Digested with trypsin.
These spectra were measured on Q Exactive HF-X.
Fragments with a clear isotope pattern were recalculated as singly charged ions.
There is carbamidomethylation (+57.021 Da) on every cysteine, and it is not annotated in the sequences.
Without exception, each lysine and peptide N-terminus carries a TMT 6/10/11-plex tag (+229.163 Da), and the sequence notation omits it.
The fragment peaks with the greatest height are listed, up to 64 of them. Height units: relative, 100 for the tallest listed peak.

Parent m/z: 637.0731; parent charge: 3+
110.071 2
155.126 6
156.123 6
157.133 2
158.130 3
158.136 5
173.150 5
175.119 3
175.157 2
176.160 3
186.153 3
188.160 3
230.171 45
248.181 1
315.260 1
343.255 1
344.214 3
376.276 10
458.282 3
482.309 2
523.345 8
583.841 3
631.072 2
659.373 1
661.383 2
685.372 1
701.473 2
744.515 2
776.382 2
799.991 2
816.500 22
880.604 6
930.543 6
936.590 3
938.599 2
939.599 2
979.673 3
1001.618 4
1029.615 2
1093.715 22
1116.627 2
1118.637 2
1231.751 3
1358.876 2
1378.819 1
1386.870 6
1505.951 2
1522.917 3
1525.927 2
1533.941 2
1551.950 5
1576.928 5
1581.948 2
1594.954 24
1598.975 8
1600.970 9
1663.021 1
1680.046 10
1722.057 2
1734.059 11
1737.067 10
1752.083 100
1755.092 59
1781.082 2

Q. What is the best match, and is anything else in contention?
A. NKDNVKFK
Certainty: 0.99

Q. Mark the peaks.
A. 230.171 = cleaved tag, 1093.715 = y5, 816.500 = b3, 376.276 = y1, 523.345 = y2, 930.543 = b4, 1386.870 = b6, 880.604 = y3, 1001.618 = a5, 979.673 = y4, 344.214 = b1, 1533.941 = b7, 1029.615 = b5, 1358.876 = a6, 1505.951 = a7, 701.473 = b2, 631.072 = p-H2O+++